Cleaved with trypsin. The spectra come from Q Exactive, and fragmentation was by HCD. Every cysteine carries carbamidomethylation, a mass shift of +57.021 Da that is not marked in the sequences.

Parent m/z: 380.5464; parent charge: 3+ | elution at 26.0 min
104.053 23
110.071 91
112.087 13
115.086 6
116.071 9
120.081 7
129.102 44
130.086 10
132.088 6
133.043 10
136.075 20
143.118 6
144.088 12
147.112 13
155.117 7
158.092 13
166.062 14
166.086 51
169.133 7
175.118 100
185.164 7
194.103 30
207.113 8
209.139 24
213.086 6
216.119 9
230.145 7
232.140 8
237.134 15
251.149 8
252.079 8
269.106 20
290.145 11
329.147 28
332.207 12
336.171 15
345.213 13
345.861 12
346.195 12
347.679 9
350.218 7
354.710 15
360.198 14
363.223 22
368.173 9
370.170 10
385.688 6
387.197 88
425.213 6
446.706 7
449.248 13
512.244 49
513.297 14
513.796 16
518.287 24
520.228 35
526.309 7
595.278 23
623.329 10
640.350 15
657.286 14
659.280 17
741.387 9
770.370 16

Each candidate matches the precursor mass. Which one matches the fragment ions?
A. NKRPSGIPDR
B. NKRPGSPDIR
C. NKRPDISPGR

Chosen: A (NKRPSGIPDR). Ion matches (b and y): 8 for A, 5 for B and 5 for C.

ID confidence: 0.99
Annotation: 112.087 (immonium R-NH3), 158.092 (y1-NH3), 175.118 (y1), 194.103 (y3 2+), 290.145 (y2), 370.170 (y3-NH3), 387.197 (y3), 449.248 (y8 2+), 513.297 (y9 2+), 513.796 (y9 2+ isotope), 623.329 (b6-NH3), 640.350 (b6), 741.387 (y7)